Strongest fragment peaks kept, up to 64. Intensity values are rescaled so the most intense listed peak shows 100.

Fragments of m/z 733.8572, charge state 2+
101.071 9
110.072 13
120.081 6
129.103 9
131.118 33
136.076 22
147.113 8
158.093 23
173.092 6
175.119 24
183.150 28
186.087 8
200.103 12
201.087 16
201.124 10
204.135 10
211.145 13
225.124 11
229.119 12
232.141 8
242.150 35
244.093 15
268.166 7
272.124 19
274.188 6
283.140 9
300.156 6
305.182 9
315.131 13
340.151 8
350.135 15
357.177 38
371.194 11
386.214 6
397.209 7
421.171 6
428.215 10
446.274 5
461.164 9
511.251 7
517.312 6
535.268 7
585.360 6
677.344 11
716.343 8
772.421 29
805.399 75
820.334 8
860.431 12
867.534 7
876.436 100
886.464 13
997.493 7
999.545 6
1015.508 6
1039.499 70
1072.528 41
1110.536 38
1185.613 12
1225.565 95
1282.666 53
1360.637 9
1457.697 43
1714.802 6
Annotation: y1 +R at 175.119, y2 +G at 232.141, y4 +TL at 446.274, y5 +A at 517.312, y6 +C(cam) at 677.344, y8 +AG at 805.399, y9 +A at 876.436, y10 +Y at 1039.499, y11 +A at 1110.536, y12 +D at 1225.565, b2 +LQ at 242.150, b3 +D at 357.177, b4 +A at 428.215, y1-NH3 at 158.093, y10-H2O 2+ at 511.251, b2-NH3 at 225.124, b3-NH3 at 340.151, internal-AT at 173.092, internal-AAG at 200.103, internal-QD at 244.093, internal-QDA at 315.131, internal-DAY at 350.135, internal-DAYA at 421.171, imm(Q) at 101.071, imm(Y) at 136.076
Leading candidate: LQDAYAAGC(cam)ATLGR
Assignment confidence: 0.99
Modified residues: carbamidomethylation on C9
Matched intensity: 56%
Cleavages seen: 10 of 13
From protein: biotin--[biotin carboxyl-carrier protein] ligase (birA3, A0ABY3Z4K1)
Organism: Streptomyces rimosus

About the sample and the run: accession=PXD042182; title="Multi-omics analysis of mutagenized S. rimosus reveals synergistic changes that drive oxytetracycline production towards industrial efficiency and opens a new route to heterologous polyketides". The sample comes from Streptomyces rimosus subsp. rimosus. Sample details: material: cells. Digestion was done with trypsin. Spectra were acquired on Q Exactive HF. The software merged each recognised isotope cluster into one peak at charge 1.